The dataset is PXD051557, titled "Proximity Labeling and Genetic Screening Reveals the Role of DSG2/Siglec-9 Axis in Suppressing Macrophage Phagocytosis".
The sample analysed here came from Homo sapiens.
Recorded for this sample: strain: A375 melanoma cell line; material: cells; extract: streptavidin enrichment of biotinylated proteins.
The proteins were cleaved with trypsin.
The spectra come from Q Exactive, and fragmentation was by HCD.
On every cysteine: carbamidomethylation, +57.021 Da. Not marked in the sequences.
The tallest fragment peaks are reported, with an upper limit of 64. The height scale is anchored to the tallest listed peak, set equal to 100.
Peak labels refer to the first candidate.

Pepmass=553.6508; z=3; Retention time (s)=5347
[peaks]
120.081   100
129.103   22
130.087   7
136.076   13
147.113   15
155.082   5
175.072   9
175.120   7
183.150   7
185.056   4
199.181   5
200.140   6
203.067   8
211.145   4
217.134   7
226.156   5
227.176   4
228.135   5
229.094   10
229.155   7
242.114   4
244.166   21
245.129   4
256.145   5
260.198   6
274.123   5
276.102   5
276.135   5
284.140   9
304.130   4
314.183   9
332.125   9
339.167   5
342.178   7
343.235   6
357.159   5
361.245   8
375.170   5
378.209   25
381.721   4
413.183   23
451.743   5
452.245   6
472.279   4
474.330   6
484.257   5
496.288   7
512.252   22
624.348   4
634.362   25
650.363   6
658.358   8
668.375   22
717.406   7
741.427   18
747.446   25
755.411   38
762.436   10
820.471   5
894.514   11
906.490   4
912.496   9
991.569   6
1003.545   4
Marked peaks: {"immonium F": 120.081, "y5": 634.362, "y6": 747.446, "y1-H2O": 129.103, "b7": 668.375, "y1": 147.113, "y7": 894.514, "b3": 229.094, "a4": 314.183, "b9": 912.496, "y3": 361.245, "y4-NH3++": 229.155, "b4": 342.178, "y1-NH3": 130.087, "int PF-CO": 217.134, "y8++": 496.288, "b7-H2O": 650.363, "y3-H2O": 343.235, "y8": 991.569, "y4": 474.330, "y2": 260.198, "int NI-CO": 200.140, "int LC": 274.123, "int CLT": 375.170, "int CLT-H2O": 357.159, "int KP": 226.156, "int NI": 228.135, "int PF": 245.129}
Peptide call: GGNIKPTPFLCLTLK (confidence 99%)
PTMs: only the fixed ones
Chemical formula: C76H127N19O20S
Share of listed intensity explained: 52%
Cleavages seen: 10 of 14
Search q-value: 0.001
Protein match: Pre-mRNA-splicing factor 38A (PRPF38A, Q8NAV1)
Protein positions: 62-76
Precursor neutral mass: 1657.931 Da
Specificity: one end was not made by the enzyme